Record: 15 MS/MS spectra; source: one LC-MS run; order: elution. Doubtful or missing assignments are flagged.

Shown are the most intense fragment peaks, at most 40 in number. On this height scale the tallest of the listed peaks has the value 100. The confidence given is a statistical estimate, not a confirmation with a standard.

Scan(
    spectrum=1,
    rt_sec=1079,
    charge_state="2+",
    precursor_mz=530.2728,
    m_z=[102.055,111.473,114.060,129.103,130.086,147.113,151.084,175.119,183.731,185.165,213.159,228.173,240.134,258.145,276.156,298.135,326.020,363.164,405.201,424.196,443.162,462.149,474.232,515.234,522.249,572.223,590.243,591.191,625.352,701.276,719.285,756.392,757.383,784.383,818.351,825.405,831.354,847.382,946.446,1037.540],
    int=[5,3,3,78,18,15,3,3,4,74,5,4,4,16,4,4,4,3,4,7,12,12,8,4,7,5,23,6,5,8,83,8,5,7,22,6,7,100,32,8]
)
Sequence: LVKEYEEK plus a sodium ion in place of a proton (+21.982 Da), site not determined (prob. 0.90)
Assignments: 102.055 -> imm E, 129.103 -> y1-H2O, 130.086 -> y1-NH3, 147.113 -> y1, 185.165 -> a2, 213.159 -> b2, 228.173 -> int VK, 258.145 -> y2-H2O, 276.156 -> y2, 424.196 -> y6²⁺, 590.243 -> y4, 701.276 -> y5-H2O, 719.285 -> y5, 756.392 -> a6, 784.383 -> b6, 847.382 -> y6, 946.446 -> y7

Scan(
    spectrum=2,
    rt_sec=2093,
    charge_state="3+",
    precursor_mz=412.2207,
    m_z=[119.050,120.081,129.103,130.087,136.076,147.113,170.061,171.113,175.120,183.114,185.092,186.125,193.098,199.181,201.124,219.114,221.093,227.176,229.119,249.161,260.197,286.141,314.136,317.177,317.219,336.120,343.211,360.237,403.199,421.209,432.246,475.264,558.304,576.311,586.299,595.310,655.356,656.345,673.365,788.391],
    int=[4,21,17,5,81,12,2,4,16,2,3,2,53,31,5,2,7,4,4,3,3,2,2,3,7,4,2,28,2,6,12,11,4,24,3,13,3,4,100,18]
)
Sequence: GYIIDPTN[+0.9840]GKR (prob. 0.99)
Modified residues: deamidation on N8
Chemical formula: C54H87N15O18
Precursor error: +4.0 ppm
Intensity explained: 75%
Assignments: 136.076 -> imm Y, 175.120 -> y1, 186.125 -> int GK, 193.098 -> a2, 199.181 -> int II-CO, 201.124 -> int ID-CO, 221.093 -> b2, 227.176 -> int II, 229.119 -> int ID, 314.136 -> int DPT, 343.211 -> y3-NH3, 360.237 -> y3, 475.264 -> y4, 558.304 -> y5-H2O, 576.311 -> y5, 655.356 -> y6-H2O, 673.365 -> y6, 788.391 -> y7

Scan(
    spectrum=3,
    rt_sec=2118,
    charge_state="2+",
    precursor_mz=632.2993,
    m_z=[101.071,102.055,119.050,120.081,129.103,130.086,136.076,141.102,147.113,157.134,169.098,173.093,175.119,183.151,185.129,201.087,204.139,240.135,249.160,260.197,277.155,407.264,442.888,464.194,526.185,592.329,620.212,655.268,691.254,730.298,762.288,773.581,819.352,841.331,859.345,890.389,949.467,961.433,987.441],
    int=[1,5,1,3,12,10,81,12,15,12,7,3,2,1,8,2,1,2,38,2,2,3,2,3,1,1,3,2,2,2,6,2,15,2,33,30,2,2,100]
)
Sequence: YLPAAYTEGEK, carrying a sodium ion in place of a proton (+21.982 Da) at an undetermined site (prob. 0.40); else something unlisted (prob. 0.60)
Assignments: 102.055 -> imm E, 129.103 -> y1-H2O, 130.086 -> y1-NH3, 136.076 -> imm Y, 141.102 -> int PA-CO, 147.113 -> y1, 169.098 -> int PA, 240.135 -> int PAA, 249.160 -> a2, 277.155 -> b2, 655.268 -> int PAAYTE[+21.9819], 730.298 -> y6-H2O, 819.352 -> y7, 890.389 -> y8, 987.441 -> y9

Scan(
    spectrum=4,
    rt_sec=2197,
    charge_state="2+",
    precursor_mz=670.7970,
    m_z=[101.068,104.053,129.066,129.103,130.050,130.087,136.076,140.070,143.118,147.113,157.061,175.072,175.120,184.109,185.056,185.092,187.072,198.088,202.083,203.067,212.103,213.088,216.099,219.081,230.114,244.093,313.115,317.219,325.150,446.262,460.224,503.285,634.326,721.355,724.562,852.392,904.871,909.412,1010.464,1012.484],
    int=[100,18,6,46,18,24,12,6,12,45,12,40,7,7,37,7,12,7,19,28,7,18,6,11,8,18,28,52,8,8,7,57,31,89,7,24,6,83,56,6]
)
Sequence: DSQTGMSMGEGIK (prob. 0.99)
Modified residues: none
Chemical formula: C52H89N15O22S2
Precursor error: +3.5 ppm
Intensity explained: 74%
Assignments: 104.053 -> imm M, 129.103 -> y1-H2O, 130.087 -> y1-NH3, 147.113 -> y1, 175.072 -> a2, 185.056 -> b2-H2O, 187.072 -> int GE, 198.088 -> int SQ-H2O, 203.067 -> b2, 212.103 -> int QT-H2O, 216.099 -> int SQ, 219.081 -> int MS, 230.114 -> int QT, 244.093 -> int GEG, 313.115 -> b3-H2O, 317.219 -> y3, 446.262 -> y4, 503.285 -> y5, 634.326 -> y6, 721.355 -> y7, 852.392 -> y8, 909.412 -> y9, 1010.464 -> y10

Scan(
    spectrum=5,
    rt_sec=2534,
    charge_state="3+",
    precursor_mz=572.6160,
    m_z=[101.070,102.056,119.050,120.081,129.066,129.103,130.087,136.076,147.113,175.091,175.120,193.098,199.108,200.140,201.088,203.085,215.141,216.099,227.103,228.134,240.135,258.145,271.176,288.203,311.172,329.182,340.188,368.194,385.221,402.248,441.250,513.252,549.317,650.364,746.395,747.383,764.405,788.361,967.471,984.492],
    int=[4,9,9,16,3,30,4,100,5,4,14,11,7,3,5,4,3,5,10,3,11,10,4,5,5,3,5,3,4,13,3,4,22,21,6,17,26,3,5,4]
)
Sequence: EKAMAEAGYNTFNLR at M+1 (prob. 0.99)
Modified residues: none
Chemical formula: C74H115N21O24S
Intensity explained: 78%
Assignments: 101.070 -> int AG-CO, 102.056 -> a1, 120.081 -> imm F, 129.066 -> int AG, 136.076 -> imm Y, 175.091 -> int AM-CO, 175.120 -> y1, 200.140 -> int KA, 201.088 -> int AE, 203.085 -> int AM, 216.099 -> int NT, 228.134 -> int NL, 240.135 -> b2-H2O, 258.145 -> b2, 271.176 -> y2-NH3, 288.203 -> y2, 311.172 -> b3-H2O, 329.182 -> b3, 385.221 -> y3-NH3, 402.248 -> y3, 513.252 -> b5-H2O, 549.317 -> y4, 650.364 -> y5, 746.395 -> y6-H2O, 747.383 -> y6-NH3, 764.405 -> y6, 788.361 -> b8, 967.471 -> y8-NH3, 984.492 -> y8

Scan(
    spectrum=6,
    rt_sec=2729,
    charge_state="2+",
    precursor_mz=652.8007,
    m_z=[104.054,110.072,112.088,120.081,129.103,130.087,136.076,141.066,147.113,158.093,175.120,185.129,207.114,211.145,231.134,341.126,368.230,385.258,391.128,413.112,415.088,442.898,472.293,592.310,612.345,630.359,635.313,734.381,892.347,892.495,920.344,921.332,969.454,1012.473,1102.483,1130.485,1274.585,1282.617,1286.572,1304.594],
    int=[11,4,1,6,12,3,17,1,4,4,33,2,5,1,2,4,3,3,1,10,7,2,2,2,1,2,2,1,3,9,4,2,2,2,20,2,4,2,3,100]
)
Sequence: SGMDYVSASPLR plus a sodium ion in place of a proton (+21.982 Da), site not determined (prob. 0.40); else something unlisted (prob. 0.60)
Assignments: 104.054 -> imm M, 112.088 -> imm R-NH3, 136.076 -> imm Y, 158.093 -> y1-NH3, 175.120 -> y1, 368.230 -> y3-NH3, 385.258 -> y3, 413.112 -> b4, 472.293 -> y4, 612.345 -> y6-H2O, 630.359 -> y6, 892.347 -> a9, 892.495 -> y8, 920.344 -> b9, 1012.473 -> y9-NH3, 1102.483 -> a11, 1130.485 -> b11, 1304.594 -> p

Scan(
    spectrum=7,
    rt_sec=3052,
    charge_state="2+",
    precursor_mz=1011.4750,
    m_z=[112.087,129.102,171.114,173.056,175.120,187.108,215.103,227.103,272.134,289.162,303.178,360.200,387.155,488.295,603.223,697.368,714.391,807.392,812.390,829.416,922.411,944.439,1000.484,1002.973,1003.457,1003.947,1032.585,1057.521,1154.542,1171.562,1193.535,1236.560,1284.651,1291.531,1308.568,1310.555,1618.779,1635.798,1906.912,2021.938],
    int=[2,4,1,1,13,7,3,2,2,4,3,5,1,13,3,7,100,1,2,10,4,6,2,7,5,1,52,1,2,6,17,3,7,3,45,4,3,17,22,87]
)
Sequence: DVGDESILNIDDPEKANR and a sodium ion in place of a proton (+21.982 Da), position not fixed by the fragments (prob. 0.90)
Assignments: 112.087 -> imm R-NH3, 173.056 -> int GD, 175.120 -> y1, 187.108 -> a2, 215.103 -> b2, 227.103 -> int PE, 272.134 -> y2-NH3, 289.162 -> y2, 360.200 -> y3, 387.155 -> b4, 488.295 -> y4, 697.368 -> y6-NH3, 714.391 -> y6, 812.390 -> y7-NH3, 829.416 -> y7, 944.439 -> y8, 1002.973 -> p-NH3²⁺, 1057.521 -> y9, 1154.542 -> y10-NH3, 1171.562 -> y10, 1193.535 -> b11, 1284.651 -> y11, 1291.531 -> b12-NH3, 1308.568 -> b12, 1618.779 -> y14-NH3, 1635.798 -> y14, 1906.912 -> y17, 2021.938 -> p

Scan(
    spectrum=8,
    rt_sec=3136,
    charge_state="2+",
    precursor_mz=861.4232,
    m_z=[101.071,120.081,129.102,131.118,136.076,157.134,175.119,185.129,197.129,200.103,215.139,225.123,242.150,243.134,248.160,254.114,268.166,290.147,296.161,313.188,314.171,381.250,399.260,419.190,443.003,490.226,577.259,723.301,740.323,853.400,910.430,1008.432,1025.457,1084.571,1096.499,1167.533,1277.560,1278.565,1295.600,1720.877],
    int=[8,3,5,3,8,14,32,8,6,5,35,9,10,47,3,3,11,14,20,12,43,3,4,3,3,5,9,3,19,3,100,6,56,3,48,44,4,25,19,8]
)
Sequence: ELAIQAAN[+0.9840]GIYSAEDR (prob. 0.99)
Modified residues: deamidation on N8
Chemical formula: C73H116N20O28
Precursor error: +2.9 ppm
Intensity explained: 91%
Assignments: 101.071 -> imm Q, 136.076 -> imm Y, 157.134 -> int LA-CO, 175.119 -> y1, 185.129 -> int LA, 200.103 -> int QA, 215.139 -> a2, 225.123 -> b2-H2O, 242.150 -> int IQ, 243.134 -> b2, 290.147 -> y2, 296.161 -> b3-H2O, 313.188 -> int AIQ, 314.171 -> b3, 419.190 -> y3, 490.226 -> y4, 577.259 -> y5, 723.301 -> y6-NH3, 740.323 -> y6, 853.400 -> y7, 910.430 -> y8, 1008.432 -> y9-NH3, 1025.457 -> y9, 1096.499 -> y10, 1167.533 -> y11, 1278.565 -> y12-NH3, 1295.600 -> y12

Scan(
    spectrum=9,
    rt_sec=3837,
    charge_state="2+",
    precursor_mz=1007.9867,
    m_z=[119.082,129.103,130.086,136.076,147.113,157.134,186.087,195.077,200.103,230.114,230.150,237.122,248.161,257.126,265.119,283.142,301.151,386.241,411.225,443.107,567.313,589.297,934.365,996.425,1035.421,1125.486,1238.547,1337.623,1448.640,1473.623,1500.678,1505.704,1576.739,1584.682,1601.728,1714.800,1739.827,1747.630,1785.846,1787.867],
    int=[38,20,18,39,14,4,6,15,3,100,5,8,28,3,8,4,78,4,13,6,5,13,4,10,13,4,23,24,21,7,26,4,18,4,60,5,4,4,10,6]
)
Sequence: TQAITYVLEYEDGVYTK with a sodium ion in place of a proton (+21.982 Da) (unlocalised) (prob. 0.90)
Assignments: 129.103 -> y1-H2O, 130.086 -> y1-NH3, 136.076 -> imm Y, 147.113 -> y1, 200.103 -> int QA, 230.114 -> b2, 230.150 -> y2-H2O, 237.122 -> int TY-CO, 248.161 -> y2, 265.119 -> int TY, 283.142 -> b3-H2O, 301.151 -> b3, 411.225 -> y3, 567.313 -> y5, 996.425 -> y8, 1125.486 -> y9, 1238.547 -> y10, 1337.623 -> y11, 1448.640 -> b12, 1500.678 -> y12, 1505.704 -> b13, 1584.682 -> y13-NH3, 1601.728 -> y13, 1714.800 -> y14, 1785.846 -> y15

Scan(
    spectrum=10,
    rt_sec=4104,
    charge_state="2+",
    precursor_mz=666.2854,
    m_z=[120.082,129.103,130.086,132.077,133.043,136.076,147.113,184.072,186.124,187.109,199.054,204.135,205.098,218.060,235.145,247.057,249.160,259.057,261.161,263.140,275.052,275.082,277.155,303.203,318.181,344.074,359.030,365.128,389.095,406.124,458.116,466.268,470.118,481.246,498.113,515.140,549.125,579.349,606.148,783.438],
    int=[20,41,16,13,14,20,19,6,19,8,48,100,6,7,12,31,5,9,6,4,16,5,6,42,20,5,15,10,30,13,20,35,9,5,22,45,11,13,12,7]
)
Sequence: C[+39.9949]MNC[+57.0215]GFIYVGK (prob. 0.75); else something unlisted (prob. 0.25)
Assignments: 120.082 -> imm F, 129.103 -> y1-H2O, 130.086 -> y1-NH3, 133.043 -> imm C(cam), 136.076 -> imm Y, 147.113 -> y1, 186.124 -> y2-H2O, 187.109 -> y2-NH3, 204.135 -> y2, 205.098 -> int GF, 218.060 -> int C[+57.0215]G, 235.145 -> int YV-CO, 247.057 -> a2, 249.160 -> int IY-CO, 261.161 -> int FI, 263.140 -> int YV, 275.052 -> b2, 275.082 -> int NC[+57.0215], 277.155 -> int IY, 303.203 -> y3, 318.181 -> int GFI, 365.128 -> int C[+57.0215]GF, 389.095 -> b3, 406.124 -> int MNC[+57.0215], 466.268 -> y4, 481.246 -> int GFIY, 549.125 -> b4, 579.349 -> y5, 606.148 -> b5, 783.438 -> y7

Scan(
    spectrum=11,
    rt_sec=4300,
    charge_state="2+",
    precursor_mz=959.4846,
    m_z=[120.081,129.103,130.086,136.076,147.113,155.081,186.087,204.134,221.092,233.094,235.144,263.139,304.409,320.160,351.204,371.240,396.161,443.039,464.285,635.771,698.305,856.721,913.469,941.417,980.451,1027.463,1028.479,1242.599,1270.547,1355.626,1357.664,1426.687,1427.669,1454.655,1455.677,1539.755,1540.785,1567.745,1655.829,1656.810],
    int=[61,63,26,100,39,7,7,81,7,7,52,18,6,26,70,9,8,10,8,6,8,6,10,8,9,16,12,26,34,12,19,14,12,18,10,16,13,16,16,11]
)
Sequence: VYGAGIDTLDNEIAIFGK and a sodium ion in place of a proton (+21.982 Da), position not fixed by the fragments (prob. 0.90)
Assignments: 120.081 -> imm F, 129.103 -> y1-H2O, 130.086 -> y1-NH3, 136.076 -> imm Y, 147.113 -> y1, 186.087 -> int GAG, 204.134 -> y2, 221.092 -> int YG, 235.144 -> a2, 263.139 -> b2, 320.160 -> b3, 351.204 -> y3, 464.285 -> y4, 698.305 -> b7, 1027.463 -> b10, 1270.547 -> b12, 1357.664 -> y12, 1426.687 -> a14, 1454.655 -> b14, 1539.755 -> a15, 1567.745 -> b15, 1655.829 -> y16

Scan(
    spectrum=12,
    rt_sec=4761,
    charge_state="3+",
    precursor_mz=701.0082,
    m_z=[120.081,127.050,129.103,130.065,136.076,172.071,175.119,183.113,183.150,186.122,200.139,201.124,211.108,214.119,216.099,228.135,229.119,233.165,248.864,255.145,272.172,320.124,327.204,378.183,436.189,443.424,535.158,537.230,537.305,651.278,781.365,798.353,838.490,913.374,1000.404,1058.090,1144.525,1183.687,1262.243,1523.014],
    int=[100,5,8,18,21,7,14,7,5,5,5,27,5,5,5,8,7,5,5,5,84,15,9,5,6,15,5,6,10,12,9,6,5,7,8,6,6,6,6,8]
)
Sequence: EVLNVIFGDLSDFNTC[+57.0215]EK at M+1 (prob. 0.90)
Modified residues: carbamidomethylation on C16
Chemical formula: C92H142N22O32S
Intensity explained: 45%
Assignments: 120.081 -> imm F, 129.103 -> y1-H2O, 201.124 -> a2, 211.108 -> b2-H2O, 229.119 -> b2, 320.124 -> int FGD, 327.204 -> int VLN, 436.189 -> y3, 537.230 -> y4, 537.305 -> b5-H2O, 651.278 -> y5, 798.353 -> y6, 913.374 -> y7, 1000.404 -> y8

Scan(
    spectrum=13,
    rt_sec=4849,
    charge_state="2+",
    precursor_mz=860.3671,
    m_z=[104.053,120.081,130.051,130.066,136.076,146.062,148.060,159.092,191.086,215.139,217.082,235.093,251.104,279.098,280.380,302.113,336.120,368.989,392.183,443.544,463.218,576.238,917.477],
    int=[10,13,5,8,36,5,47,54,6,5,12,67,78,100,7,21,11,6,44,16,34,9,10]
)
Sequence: DYIAVN[+0.9840]GVGYDWMSE (prob. 0.70); else something unlisted (prob. 0.30)
Assignments: 104.053 -> imm M, 130.051 -> y1-H2O, 136.076 -> imm Y, 148.060 -> y1, 159.092 -> imm W, 217.082 -> y2-H2O, 235.093 -> y2, 251.104 -> a2, 279.098 -> b2, 302.113 -> int DW, 336.120 -> int GYD, 392.183 -> b3, 463.218 -> b4

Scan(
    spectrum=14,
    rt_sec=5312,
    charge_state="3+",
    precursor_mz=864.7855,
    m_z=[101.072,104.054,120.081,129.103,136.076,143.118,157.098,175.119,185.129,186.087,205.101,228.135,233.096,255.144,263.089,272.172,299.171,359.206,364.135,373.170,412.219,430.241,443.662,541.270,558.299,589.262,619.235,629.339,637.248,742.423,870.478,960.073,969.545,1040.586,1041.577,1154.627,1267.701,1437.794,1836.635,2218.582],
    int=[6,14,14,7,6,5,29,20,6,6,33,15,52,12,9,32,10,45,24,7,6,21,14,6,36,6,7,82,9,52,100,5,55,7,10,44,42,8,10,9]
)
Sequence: TMMM[+15.9949]AAIESATGIINAVQIAQASPR at M+1 (prob. 0.90)
Modified residues: oxidation on M4
Chemical formula: C108H187N31O36S3
Intensity explained: 83%
Assignments: 101.072 -> imm Q, 104.054 -> imm M, 175.119 -> y1, 185.129 -> int AI, 186.087 -> int NA, 205.101 -> a2, 228.135 -> int IN, 233.096 -> b2, 255.144 -> y2-NH3, 263.089 -> int MM, 272.172 -> y2, 299.171 -> int INA, 359.206 -> y3, 364.135 -> b3, 430.241 -> y4, 541.270 -> y5-NH3, 558.299 -> y5, 629.339 -> y6, 742.423 -> y7, 870.478 -> y8, 969.545 -> y9, 1040.586 -> y10, 1154.627 -> y11, 1267.701 -> y12

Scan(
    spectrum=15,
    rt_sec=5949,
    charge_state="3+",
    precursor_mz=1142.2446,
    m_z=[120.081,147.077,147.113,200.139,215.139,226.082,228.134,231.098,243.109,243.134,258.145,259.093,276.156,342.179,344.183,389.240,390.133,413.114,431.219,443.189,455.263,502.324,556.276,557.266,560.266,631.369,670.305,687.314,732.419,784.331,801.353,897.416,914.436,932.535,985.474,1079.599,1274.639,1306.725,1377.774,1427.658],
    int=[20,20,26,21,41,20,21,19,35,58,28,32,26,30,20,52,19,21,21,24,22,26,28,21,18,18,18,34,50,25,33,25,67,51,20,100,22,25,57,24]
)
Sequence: IENQAMNIAQSSSAIEQ[+0.9840]MVANIFSITEILEK at M+1 (prob. 0.60); else IENQAMNIAQSSSAIEQMVANIFSITEILEK at M+2 (prob. 0.25); else IENQAMNIAQ[+0.9840]SSSAIEQMVANIFSITEILEK at M+1 (prob. 0.05)
Deamidation and a 13C precursor both add about 1 Da.
Assignments (best match): 120.081 -> imm F, 147.113 -> y1, 200.139 -> int NI-CO, 215.139 -> a2, 228.134 -> int NI, 231.098 -> int TE, 243.109 -> int NQ, 243.134 -> b2, 258.145 -> y2-H2O, 259.093 -> int EQ[+0.9840], 276.156 -> y2, 344.183 -> int ITE, 389.240 -> y3, 390.133 -> int EQ[+0.9840]M, 443.189 -> int ENQA, 502.324 -> y4, 556.276 -> b5, 631.369 -> y5, 687.314 -> b6, 732.419 -> y6, 784.331 -> b7-NH3, 801.353 -> b7, 897.416 -> b8-NH3, 914.436 -> b8, 932.535 -> y8, 985.474 -> b9, 1079.599 -> y9, 1306.725 -> y11, 1377.774 -> y12, 1427.658 -> b14-H2O

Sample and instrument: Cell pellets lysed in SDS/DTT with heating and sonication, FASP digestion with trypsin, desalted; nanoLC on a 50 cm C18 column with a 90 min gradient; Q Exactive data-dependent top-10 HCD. The sample: material: cell pellet. Digest: trypsin. What were the spectra measured on? Q Exactive.